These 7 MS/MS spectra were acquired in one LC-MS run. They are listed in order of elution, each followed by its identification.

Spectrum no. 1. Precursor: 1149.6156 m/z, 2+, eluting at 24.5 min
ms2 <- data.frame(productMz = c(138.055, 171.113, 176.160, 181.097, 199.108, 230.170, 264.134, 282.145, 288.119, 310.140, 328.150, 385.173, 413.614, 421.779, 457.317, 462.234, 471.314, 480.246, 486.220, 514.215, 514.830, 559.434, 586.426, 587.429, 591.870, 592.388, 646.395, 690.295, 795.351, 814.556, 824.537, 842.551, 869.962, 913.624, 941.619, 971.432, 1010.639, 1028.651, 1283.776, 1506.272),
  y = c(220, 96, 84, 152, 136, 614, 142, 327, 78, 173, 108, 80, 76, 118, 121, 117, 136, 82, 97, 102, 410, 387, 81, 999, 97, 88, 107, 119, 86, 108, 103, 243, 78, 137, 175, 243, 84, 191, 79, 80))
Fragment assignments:
690.30 → y7
971.43 → y10 +PPS
587.43 → b1 +[TMT6plex]-K[TMT6plex]
842.55 → b4 +PAS
941.62 → b5 +V
1028.65 → b6 +S
288.12 → y3-H2O
824.54 → b4-H2O
1010.64 → b6-H2O
559.43 → a1
814.56 → a4
913.62 → a5
264.13 → PPS-H2O internal
282.15 → PPS internal
310.14 → PTE-H2O internal
328.15 → PTE internal
385.17 → PTEG internal
480.25 → PPSPT internal
514.22 → PTEGE internal
230.17 → intact tag
First choice: [TMT6plex]-K[TMT6plex]PASVSPTTPPSPTEGEAS
Probability correct: 0.90
Modifications: a TMT 6/10/11-plex tag on the N-terminus and a TMT 6/10/11-plex tag on K1
Theoretical neutral mass: 2297.2157 Da
Mass error: +0.4 ppm

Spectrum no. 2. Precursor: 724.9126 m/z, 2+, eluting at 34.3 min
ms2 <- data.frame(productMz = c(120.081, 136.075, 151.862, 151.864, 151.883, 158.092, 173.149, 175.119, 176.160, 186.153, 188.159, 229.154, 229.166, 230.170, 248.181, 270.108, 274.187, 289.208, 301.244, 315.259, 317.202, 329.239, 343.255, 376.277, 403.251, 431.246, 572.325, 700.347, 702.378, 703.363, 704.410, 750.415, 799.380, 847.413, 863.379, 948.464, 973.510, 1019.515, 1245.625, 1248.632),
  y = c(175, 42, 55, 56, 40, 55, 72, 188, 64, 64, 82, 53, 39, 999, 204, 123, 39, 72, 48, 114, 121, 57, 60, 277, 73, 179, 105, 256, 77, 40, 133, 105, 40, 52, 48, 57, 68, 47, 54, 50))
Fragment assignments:
376.28 → y1 +K[TMT6plex]
343.26 → b1 +[TMT6plex]-L
572.33 → b4 +GGD
703.36 → b5 +M
315.26 → a1
230.17 → intact tag
First choice: [TMT6plex]-LGGDMALGEK[TMT6plex]
Probability correct: 0.90
Modifications: a TMT 6/10/11-plex tag on the N-terminus and a TMT 6/10/11-plex tag on K10
Theoretical neutral mass: 1447.8110 Da
Mass error: -0.3 ppm

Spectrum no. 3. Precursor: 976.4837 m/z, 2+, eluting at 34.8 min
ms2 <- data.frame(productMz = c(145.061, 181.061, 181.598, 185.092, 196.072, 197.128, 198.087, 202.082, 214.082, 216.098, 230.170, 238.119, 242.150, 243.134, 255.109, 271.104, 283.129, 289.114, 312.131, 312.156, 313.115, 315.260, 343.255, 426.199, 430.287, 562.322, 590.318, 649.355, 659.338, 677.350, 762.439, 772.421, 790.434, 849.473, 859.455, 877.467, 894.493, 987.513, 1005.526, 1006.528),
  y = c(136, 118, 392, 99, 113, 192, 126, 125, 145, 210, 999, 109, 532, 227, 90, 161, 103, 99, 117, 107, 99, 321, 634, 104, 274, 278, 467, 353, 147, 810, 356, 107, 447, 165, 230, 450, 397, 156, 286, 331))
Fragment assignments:
343.26 → b1 +[TMT6plex]-I
430.29 → b2 +S
590.32 → b3 +C[Carbamidomethyl]
677.35 → b4 +S
790.43 → b5 +L
877.47 → b6 +S
1005.53 → b7 +Q
242.15 → y2-H2O
243.13 → y2-NH3
659.34 → b4-H2O
772.42 → b5-H2O
859.46 → b6-H2O
987.51 → b7-H2O
315.26 → a1
562.32 → a3
649.36 → a4
762.44 → a5
849.47 → a6
145.06 → GS internal
185.09 → PS internal
198.09 → SQ-H2O internal
202.08 → SGG internal
216.10 → SQ internal
289.11 → GSSG internal
230.17 → intact tag
1006.53 → b7 13C
First choice: [TMT6plex]-ISC[Carbamidomethyl]SLSQPSAGSSGGSQL
Probability correct: 0.90
Modifications: a TMT 6/10/11-plex tag on the N-terminus and carbamidomethylation on C3
Theoretical neutral mass: 1950.9520 Da
Mass error: +0.5 ppm

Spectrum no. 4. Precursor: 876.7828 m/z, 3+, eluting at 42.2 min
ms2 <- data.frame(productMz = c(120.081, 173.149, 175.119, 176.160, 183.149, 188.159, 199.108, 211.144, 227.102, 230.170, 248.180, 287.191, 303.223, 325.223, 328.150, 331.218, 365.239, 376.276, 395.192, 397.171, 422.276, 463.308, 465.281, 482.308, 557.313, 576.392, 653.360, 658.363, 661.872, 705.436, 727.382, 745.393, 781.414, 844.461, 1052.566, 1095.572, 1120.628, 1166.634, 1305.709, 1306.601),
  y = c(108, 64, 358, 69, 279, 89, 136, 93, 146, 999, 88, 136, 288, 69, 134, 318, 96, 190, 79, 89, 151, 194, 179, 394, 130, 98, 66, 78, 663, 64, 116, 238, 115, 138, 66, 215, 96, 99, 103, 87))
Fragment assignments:
175.12 → y1 +R
482.31 → y4 +PPL
661.87 → y11++
331.22 → b1 +[TMT6plex]-T
557.31 → b3 +PE
658.36 → b4 +T
745.39 → b5 +S
844.46 → b6 +V
1306.60 → b10
465.28 → y4-NH3
781.41 → y6-NH3
1095.57 → y9-NH3
1305.71 → y11-NH3
653.36 → y11-NH3++
727.38 → b5-H2O
303.22 → a1
183.15 → PI-CO internal
199.11 → PE-CO internal
211.14 → PI internal
227.10 → PE internal
328.15 → PET internal
230.17 → intact tag
First choice: [TMT6plex]-TPETSVMSEDPISNLC[Carbamidomethyl]RPPLR
Probability correct: 0.90
Modifications: a TMT 6/10/11-plex tag on the N-terminus and carbamidomethylation on C16
Theoretical neutral mass: 2627.3250 Da
Mass error: +0.6 ppm

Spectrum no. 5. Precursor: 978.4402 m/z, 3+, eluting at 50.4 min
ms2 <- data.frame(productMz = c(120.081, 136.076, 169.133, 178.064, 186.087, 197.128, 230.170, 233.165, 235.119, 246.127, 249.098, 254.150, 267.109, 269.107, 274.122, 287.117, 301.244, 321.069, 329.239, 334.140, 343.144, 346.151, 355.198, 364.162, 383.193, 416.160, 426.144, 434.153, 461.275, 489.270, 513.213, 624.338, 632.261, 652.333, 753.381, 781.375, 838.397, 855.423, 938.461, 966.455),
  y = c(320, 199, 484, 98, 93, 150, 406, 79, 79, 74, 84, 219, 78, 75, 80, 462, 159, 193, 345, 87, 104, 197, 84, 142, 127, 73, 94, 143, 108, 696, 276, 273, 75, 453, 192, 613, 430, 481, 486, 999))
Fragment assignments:
287.12 → y2 +HM
416.16 → y3 +E
513.21 → y4 +P
329.24 → b1 +[TMT6plex]-V
489.27 → b2 +C[Carbamidomethyl]
652.33 → b3 +Y
781.38 → b4 +E
838.40 → b5 +G
966.46 → b6 +Q
269.11 → y2-H2O
632.26 → y5-H2O
301.24 → a1
461.28 → a2
624.34 → a3
753.38 → a4
938.46 → a6
169.13 → PV-CO internal
186.09 → GQ internal
197.13 → PV internal
235.12 → HP internal
246.13 → IC[Carbamidomethyl]-CO internal
249.10 → EH-H2O internal
254.15 → PVG internal
267.11 → EH internal
274.12 → IC[Carbamidomethyl] internal
321.07 → C[Carbamidomethyl]C[Carbamidomethyl] internal
334.14 → GEF internal
346.15 → HPE-H2O internal
364.16 → HPE internal
383.19 → PVGE internal
434.15 → IC[Carbamidomethyl]C[Carbamidomethyl] internal
120.08 → Imm-F
136.08 → Imm-Y
230.17 → intact tag
First choice: [TMT6plex]-VC[Carbamidomethyl]YEGQPVGEFIC[Carbamidomethyl]C[Carbamidomethyl]LQNHPEHM
Probability correct: 0.90
Modifications: a TMT 6/10/11-plex tag on the N-terminus, carbamidomethylation on C2, carbamidomethylation on C13 and carbamidomethylation on C14
Theoretical neutral mass: 2932.2968 Da
Mass error: +0.7 ppm

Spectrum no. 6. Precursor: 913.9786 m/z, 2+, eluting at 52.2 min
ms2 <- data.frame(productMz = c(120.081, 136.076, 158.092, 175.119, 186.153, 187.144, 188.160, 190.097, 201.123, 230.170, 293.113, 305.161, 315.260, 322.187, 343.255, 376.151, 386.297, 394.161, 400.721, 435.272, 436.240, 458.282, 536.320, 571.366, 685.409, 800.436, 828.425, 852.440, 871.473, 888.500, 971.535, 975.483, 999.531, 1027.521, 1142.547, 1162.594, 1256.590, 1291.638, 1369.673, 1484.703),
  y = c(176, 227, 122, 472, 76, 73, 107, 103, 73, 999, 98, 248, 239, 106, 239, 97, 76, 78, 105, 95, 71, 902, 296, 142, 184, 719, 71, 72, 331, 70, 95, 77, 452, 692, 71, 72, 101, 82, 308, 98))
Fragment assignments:
175.12 → y1 +R
322.19 → y2 +F
435.27 → y3 +L
536.32 → y4 +T
828.43 → y6 +YE
1027.52 → y8 +AQ
1142.55 → y9 +D
1256.59 → y10 +N
1369.67 → y11 +L
1484.70 → y12 +D
343.26 → b1 +[TMT6plex]-L
458.28 → b2 +D
571.37 → b3 +L
685.41 → b4 +N
800.44 → b5 +D
871.47 → b6 +A
999.53 → b7 +Q
1162.59 → b8 +Y
1291.64 → b9 +E
158.09 → y1-NH3
305.16 → y2-NH3
315.26 → a1
971.54 → a7
293.11 → YE internal
376.15 → YET-H2O internal
394.16 → YET internal
120.08 → Imm-F
136.08 → Imm-Y
230.17 → intact tag
First choice: [TMT6plex]-LDLNDAQYETLFR
Probability correct: 0.99
Modifications: a TMT 6/10/11-plex tag on the N-terminus
Theoretical neutral mass: 1825.9413 Da
Mass error: +0.7 ppm

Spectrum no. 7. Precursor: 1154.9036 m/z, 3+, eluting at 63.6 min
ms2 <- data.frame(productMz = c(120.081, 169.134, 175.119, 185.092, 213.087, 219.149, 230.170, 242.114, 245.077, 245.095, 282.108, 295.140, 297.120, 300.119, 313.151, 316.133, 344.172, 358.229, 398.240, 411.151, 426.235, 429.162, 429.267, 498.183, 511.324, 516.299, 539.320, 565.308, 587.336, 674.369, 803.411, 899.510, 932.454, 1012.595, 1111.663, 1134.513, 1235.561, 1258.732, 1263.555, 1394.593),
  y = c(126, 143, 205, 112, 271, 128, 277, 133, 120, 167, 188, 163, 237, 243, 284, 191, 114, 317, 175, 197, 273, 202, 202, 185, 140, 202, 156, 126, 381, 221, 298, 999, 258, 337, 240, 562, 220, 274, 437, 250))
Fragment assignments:
175.12 → y1 +R
899.51 → y8
1012.60 → y9 +I
1111.66 → y10 +V
1258.73 → y11 +F
358.23 → b1 +[TMT6plex]-Q
429.27 → b2 +A
516.30 → b3 +S
587.34 → b4 +A
674.37 → b5 +S
803.41 → b6 +E
932.45 → b7 +E
1134.51 → b9 +SD
1263.56 → b10 +E
1394.59 → b11 +M
344.17 → y2-NH3
1235.56 → a10
185.09 → PD-CO internal
213.09 → PD internal
242.11 → PGS internal
245.08 → DE internal
282.11 → PDS-H2O internal
300.12 → PDS internal
313.15 → PGSA internal
426.24 → PGSAL internal
429.16 → PDSE internal
539.32 → PGSALL internal
120.08 → Imm-F
230.17 → intact tag
First choice: [TMT6plex]-QASASEESDEMPVPDSESVFVIPGSALLWR
Probability correct: 0.99
Modifications: a TMT 6/10/11-plex tag on the N-terminus
Theoretical neutral mass: 3461.6864 Da
Mass error: +0.8 ppm

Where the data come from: Sample: Rattus norvegicus. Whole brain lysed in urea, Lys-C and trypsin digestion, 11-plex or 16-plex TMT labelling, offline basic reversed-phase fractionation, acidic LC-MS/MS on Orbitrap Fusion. The sample was digested using trypsin. The mass spectrometer used was Orbitrap Fusion, with HCD as the fragmentation method.